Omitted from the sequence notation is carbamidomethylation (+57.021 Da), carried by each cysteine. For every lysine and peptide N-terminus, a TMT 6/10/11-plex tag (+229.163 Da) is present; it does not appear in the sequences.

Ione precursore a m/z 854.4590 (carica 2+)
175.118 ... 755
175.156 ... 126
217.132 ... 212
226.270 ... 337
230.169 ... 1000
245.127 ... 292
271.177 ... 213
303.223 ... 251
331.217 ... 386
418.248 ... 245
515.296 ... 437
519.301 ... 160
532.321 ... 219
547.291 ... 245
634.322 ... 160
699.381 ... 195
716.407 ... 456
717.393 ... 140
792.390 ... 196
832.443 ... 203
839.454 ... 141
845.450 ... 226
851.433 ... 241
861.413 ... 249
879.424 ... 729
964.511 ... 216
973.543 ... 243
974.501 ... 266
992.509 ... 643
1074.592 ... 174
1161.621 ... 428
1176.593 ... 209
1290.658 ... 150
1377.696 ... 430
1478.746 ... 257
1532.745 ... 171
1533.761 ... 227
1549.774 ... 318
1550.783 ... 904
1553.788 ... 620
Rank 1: TSESTGSLPSPFLR [99%]
Modifications: only the fixed ones
Backbone bonds with an ion: 10 of 13
Protein match: Proteasome assembly chaperone 1 (PSMG1, O95456)
Location: 177-190
Species: Homo sapiens
Precursor neutral mass: 1706.903 Da
Ions assigned:
175.118  y1
217.132  int. PF-28
230.169  cleaved tag
245.127  int. PF
271.177  y2-17
303.223  a1
331.217  b1
418.248  b2
515.296  y4-17
519.301  a3
532.321  y4
547.291  b3
634.322  b4
699.381  y6-17
716.407  y6
792.390  b6
845.450  p-18^2+
851.433  a7
861.413  b7-18
879.424  b7
964.511  a8
973.543  y9
974.501  b8-18
992.509  b8
1074.592  y10
1161.621  y11
1176.593  b10
1290.658  y12
1377.696  y13

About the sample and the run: The sample was prepared from Homo sapiens. Recorded for this sample: strain: SaOS-2; material: osteosarcoma cells; tmt mix: MST4 overexpression and empty vector control, three replicates each. Proteins were digested with trypsin. These are HCD spectra acquired on Orbitrap Fusion.